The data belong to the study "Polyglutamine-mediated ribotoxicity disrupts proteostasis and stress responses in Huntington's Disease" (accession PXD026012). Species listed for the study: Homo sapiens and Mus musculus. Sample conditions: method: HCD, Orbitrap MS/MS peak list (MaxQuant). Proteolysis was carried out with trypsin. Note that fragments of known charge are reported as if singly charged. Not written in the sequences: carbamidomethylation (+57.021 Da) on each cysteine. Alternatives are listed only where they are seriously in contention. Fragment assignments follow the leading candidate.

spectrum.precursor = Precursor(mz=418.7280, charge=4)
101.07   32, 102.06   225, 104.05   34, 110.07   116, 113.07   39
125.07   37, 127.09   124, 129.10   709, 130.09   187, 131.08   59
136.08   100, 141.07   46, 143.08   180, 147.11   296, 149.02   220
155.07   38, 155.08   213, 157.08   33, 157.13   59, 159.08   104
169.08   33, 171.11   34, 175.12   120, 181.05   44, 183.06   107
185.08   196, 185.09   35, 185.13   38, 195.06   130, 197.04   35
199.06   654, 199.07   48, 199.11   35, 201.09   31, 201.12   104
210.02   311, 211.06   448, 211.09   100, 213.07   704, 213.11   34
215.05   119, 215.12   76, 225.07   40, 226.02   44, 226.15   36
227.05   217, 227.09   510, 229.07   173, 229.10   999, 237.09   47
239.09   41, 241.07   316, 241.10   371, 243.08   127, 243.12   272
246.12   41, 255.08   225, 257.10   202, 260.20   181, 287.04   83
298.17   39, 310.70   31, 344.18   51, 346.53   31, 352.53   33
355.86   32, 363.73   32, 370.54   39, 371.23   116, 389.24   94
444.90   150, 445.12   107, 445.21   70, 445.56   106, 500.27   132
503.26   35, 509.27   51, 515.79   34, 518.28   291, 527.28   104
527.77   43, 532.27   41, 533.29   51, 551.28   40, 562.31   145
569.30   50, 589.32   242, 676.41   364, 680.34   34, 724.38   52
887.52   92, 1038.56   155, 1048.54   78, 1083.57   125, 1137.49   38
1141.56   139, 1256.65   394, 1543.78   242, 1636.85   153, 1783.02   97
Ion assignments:
* 147.11 = y1 +K
* 260.20 = y2 +L
* 389.24 = y3 +E
* 518.28 = y4 +E
* 589.32 = y5 +A
* 532.27 = y10 2+
* 1543.78 = y15
* 226.15 = b2 +KP
* 1083.57 = b11
* 509.27 = b15 3+
* 129.10 = y1-H2O
* 130.09 = y1-NH3
* 371.23 = y3-H2O
* 500.27 = y4-H2O
* 533.29 = b11-H2O 2+
* 569.30 = b12-NH3 2+
* 102.06 = imm. E
Likeliest peptide: KPSAPKKGDSSAEELK (90%)
Elemental formula: C71H122N20O26
Calculated mass: 1670.8839 Da
Explained intensity: 21%
Neutral mass: 1670.883 Da